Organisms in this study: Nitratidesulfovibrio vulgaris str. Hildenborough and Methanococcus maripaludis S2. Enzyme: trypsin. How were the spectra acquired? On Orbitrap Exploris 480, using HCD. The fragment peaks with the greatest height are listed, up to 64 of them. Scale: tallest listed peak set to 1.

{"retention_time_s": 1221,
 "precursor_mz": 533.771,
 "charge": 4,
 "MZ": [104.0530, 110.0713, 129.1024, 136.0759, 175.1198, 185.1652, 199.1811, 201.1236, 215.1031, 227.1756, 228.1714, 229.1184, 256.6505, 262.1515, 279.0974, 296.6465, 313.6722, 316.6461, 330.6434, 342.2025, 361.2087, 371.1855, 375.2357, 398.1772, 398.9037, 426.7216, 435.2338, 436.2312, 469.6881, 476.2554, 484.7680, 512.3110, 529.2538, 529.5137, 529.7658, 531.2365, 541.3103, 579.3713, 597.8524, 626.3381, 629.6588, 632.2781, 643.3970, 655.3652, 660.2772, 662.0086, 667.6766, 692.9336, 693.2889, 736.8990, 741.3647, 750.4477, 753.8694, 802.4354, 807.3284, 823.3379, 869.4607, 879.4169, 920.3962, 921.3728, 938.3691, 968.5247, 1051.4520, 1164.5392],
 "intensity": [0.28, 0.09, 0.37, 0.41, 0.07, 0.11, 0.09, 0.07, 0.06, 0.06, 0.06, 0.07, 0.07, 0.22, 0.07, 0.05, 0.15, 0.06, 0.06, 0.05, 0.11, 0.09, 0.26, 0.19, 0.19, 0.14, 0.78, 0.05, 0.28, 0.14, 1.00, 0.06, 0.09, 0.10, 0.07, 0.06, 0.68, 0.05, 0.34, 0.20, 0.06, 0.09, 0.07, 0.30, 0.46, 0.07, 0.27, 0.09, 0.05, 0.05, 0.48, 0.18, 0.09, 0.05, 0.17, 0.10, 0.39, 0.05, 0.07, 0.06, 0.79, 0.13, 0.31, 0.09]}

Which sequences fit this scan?
MNREEYDLLVKDNHISR, near certain, 99%

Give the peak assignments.
484.7680 [y8^2]; 938.3691 [b7]; 435.2338 [y7^2]; 541.3103 [y9^2]; 741.3647 [y6]; 660.2772 [b5]; 136.0759 [immonium Y]; 869.4607 [y7]; 597.8524 [y10^2]; 1051.4520 [b8]; 655.3652 [y11^2]; 104.0530 [immonium M]; 469.6881 [b7^2]; 667.6766 [y16^3]; 375.2357 [y3]; 262.1515 [y2]; 626.3381 [y5]; 398.9037 [y10^3]; 313.6722 [y5^2]; 426.7216 [y7-NH3^2]; 476.2554 [y8-NH3^2]; 968.5247 [y8]; 361.2087 [y9^3]; 529.5137 [precursor-NH3^4]; 823.3379 [b6]; 753.8694 [b12^2]; 1164.5392 [b9]; 199.1811 [internal LL-CO]; 371.1855 [y6^2]; 110.0713 [immonium H]; 279.0974 [internal YD]; 229.1184 [internal DL]; 201.1236 [internal IS]; 175.1198 [y1]; 529.7658 [precursor-NH3^4 isotope]; 256.6505 [y4^2]; 227.1756 [internal LL]; 228.1714 [internal VK]; 629.6588 [y15^3]; 531.2365 [b4]; 330.6434 [b5^2]; 342.2025 [internal DLL]; 736.8990 [y12^2]; 879.4169 [b14^2]